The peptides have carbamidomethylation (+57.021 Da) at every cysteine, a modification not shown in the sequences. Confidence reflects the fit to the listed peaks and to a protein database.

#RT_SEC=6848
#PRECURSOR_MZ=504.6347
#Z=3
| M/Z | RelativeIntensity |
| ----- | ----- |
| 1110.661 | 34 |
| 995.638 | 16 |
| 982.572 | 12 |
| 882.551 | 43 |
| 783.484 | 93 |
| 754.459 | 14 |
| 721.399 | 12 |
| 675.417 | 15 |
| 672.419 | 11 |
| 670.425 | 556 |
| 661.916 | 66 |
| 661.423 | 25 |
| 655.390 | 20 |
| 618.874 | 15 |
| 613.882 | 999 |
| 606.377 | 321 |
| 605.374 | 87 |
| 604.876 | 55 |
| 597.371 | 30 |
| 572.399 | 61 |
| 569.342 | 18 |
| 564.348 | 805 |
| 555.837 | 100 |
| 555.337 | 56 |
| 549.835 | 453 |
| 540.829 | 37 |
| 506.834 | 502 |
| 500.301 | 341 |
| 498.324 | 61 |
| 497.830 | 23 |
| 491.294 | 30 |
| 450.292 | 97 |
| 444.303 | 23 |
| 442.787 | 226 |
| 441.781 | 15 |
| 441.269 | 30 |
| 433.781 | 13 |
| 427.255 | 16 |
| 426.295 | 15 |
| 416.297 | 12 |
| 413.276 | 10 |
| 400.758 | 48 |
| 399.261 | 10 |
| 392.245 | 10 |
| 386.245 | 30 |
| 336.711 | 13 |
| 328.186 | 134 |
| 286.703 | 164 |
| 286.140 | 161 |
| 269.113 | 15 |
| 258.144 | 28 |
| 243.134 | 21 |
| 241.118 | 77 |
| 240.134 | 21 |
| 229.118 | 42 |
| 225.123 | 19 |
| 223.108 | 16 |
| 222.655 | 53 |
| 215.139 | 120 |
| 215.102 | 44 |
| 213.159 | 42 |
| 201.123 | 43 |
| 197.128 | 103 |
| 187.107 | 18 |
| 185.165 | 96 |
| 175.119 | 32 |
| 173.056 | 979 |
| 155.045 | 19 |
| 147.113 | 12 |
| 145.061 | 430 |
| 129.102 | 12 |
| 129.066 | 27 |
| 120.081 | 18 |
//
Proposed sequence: (+43.01)-EIVDLVLDRIRK 90%
Mods: carbamylation on the N-terminus
Calculated mass: 1510.8831 Da
Error: -0.6 ppm
From protein: Tubulin alpha chain (LOC113497986, A0A2H4WW89)
Precursor neutral mass: 1510.882 Da
Residues whose order the peaks leave open: L7-D8, I10-R11
Marked peaks: y1-H2O 129.102, a1 145.061, y1 147.113, b1 173.056, int. IV-CO 185.165, int. VD-CO 187.107, int. DL-CO 201.123, int. IV 213.159, int. VD 215.102, int. DL 229.118, a2 258.144, b2 286.140, y4^2 286.703, int. IVD 328.186, y6-NH3^2 392.245, y6^2 400.758, y3 416.297, int. RIR 426.295, int. VDLV 427.255, int. IVDL 441.269, y7-NH3^2 441.781, y7^2 450.292, y8-H2O^2 497.830, y8-NH3^2 498.324, y8^2 506.834, y9-H2O^2 555.337, y9-NH3^2 555.837, y9^2 564.348, y4 572.399, y10-H2O^2 604.876, y10-NH3^2 605.374, y10^2 613.882, y11-H2O^2 661.423, y11-NH3^2 661.916, y11^2 670.425, y6-NH3 783.484, y7-NH3 882.551, y8-NH3 995.638, y9-NH3 1110.661

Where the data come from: Sample species: Trichoplusia ni. The sample: strain: High Five cells; material: purified recombinant human UBR4/KCMF1/CALM1 complex with copurified insect proteins; extract: HisTrap affinity and size-exclusion purification. Digestion: trypsin. The peptide ions were fragmented by HCD; the mass spectrometer was Orbitrap Exploris 480.